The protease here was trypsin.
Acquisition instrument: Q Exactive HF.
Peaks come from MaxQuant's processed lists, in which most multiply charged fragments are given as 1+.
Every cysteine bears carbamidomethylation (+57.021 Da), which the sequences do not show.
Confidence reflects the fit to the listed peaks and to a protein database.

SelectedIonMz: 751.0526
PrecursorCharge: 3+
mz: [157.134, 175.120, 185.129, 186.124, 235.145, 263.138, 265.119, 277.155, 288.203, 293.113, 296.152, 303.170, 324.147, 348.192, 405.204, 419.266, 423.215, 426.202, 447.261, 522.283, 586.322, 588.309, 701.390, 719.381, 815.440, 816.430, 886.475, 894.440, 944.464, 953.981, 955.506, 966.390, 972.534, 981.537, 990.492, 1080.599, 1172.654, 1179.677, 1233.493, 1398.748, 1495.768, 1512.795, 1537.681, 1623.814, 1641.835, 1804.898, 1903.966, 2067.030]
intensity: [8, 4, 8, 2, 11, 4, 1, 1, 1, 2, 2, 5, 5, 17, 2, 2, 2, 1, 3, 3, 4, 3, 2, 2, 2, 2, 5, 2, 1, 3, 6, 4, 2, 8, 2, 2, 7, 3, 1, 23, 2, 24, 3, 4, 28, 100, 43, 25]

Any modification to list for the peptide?
No, there is none to report.

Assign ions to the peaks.
157.134 a2+ | 175.120 y1+ | 185.129 b2+ | 235.145 int(YV-CO) | 263.138 int(YV) | 265.119 int(YE-CO) | 277.155 int(LY) | 293.113 int(YE) | 348.192 b3+ | 419.266 a4+ | 426.202 int(YVY) | 447.261 b4+ | 719.381 y6+ | 894.440 y15-NH3++ | 955.506 y8-NH3+ | 972.534 y8+ | 1172.654 y10+ | 1398.748 y12+ | 1495.768 y13-NH3+ | 1512.795 y13+ | 1623.814 y14-H2O+ | 1641.835 y14+ | 1804.898 y15+ | 1903.966 y16+ | 2067.030 y17+

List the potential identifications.
ALYVYENPESIPRPVSNFR 99%

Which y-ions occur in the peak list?
y1, y6, y8, y10, y12, y13, y14, y15, y16 and y17.

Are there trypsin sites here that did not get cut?
Count: 0.